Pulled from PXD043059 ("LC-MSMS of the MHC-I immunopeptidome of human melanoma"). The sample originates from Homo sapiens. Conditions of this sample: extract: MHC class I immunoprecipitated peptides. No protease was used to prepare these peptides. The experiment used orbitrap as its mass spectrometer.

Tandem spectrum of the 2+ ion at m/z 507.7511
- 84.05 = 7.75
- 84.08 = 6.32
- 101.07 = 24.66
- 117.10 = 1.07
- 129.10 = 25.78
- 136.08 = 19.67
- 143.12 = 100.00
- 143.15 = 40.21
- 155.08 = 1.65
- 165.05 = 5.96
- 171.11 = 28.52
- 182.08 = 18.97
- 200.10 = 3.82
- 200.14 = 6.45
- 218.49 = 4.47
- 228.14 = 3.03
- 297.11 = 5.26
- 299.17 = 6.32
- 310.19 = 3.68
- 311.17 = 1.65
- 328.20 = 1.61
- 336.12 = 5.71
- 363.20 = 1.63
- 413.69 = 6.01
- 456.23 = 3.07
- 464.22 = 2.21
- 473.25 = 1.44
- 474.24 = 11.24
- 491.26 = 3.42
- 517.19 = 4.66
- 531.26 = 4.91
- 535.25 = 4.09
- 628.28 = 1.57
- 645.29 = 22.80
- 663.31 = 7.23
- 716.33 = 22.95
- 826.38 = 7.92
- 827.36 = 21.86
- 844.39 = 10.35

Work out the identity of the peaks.
84.05	imm. Q-NH3
84.08	imm. K-NH3
101.07	imm. Q
136.08	imm. Y
143.12	a2
171.11	b2
182.08	y1
200.10	int. QA
200.14	int. AK
228.14	int. VQ
297.11	y2
299.17	b3
328.20	int. QAK
336.12	y3-H2O
363.20	int. AKY
413.69	y7-H2O^2+
464.22	int. KYGD
491.26	int. QAKY
517.19	y4
645.29	y5
716.33	y6
826.38	y7-H2O
827.36	y7-NH3
844.39	y7

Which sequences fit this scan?
AVQAKYGDY
Posterior probability: 99%

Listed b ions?
b2 and b3.